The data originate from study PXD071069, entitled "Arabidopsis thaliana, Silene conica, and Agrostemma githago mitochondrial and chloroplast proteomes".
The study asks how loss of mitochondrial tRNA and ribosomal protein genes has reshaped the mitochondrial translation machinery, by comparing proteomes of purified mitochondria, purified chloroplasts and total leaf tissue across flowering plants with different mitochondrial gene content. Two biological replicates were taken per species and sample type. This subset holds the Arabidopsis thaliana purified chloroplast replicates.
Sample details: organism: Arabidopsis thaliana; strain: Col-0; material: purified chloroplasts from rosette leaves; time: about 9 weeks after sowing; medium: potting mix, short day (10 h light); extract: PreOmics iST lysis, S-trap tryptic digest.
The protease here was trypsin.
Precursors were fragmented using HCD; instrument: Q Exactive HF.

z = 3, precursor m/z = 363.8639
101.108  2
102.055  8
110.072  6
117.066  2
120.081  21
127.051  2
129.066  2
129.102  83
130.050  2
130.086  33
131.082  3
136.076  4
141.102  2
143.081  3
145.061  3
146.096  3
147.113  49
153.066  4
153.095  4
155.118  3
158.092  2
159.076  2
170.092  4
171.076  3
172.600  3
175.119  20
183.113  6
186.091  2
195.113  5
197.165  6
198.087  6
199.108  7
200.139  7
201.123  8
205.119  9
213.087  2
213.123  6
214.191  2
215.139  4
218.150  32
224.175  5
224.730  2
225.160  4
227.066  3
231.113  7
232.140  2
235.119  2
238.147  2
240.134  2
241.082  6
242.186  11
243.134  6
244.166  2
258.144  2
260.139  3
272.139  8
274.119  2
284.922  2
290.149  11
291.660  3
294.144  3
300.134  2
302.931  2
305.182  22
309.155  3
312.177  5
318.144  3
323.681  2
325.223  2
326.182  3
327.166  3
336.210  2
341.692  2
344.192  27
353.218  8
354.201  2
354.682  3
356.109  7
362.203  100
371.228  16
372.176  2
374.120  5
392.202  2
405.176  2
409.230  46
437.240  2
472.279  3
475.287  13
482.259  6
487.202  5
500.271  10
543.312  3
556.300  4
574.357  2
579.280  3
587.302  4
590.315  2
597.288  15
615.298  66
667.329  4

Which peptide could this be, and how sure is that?
KLEEDLGSAK
Reliability: secure, 99%
Close rivals: nothing close

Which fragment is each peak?
* 147.113 = y1+
* 218.150 = y2+
* 305.182 = y3+
* 153.095 = y3++
* 362.203 = y4+
* 475.287 = y5+
* 238.147 = y5++
* 590.315 = y6+
* 242.186 = b2+
* 371.228 = b3+
* 500.271 = b4+
* 615.298 = b5+
* 129.102 = y1-H2O+
* 130.086 = y1-NH3+
* 200.139 = y2-H2O+
* 201.123 = y2-NH3+
* 344.192 = y4-H2O+
* 172.600 = y4-H2O++
* 224.175 = b2-H2O+
* 225.160 = b2-NH3+
* 353.218 = b3-H2O+
* 354.201 = b3-NH3+
* 482.259 = b4-H2O+
* 597.288 = b5-H2O+
* 101.108 = a1+
* 214.191 = a2+
* 472.279 = a4+
* 587.302 = a5+
* 117.066 = GS-CO internal
* 127.051 = GS-H2O internal
* 131.082 = SA-CO internal
* 145.061 = GS internal
* 159.076 = SA internal
* 215.139 = LE-CO internal
* 240.134 = LGS-H2O internal
* 243.134 = LE internal
* 258.144 = LGS internal
* 356.109 = EED-H2O internal
* 372.176 = LEE internal
* 374.120 = EED internal
* 487.202 = LEED internal
* 102.055 = immonium E

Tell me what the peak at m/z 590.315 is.
The ion y6+ accounts for m/z 590.315: the last 6 residues (DLGSAK), charge 1+.

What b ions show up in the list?
b2, b3, b4 and b5.

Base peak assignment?
That peak, m/z 362.203, is y4+: the last 4 residues (GSAK), charge 1+.

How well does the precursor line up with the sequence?
Computed m/z 363.8644, giving -1.4 ppm error.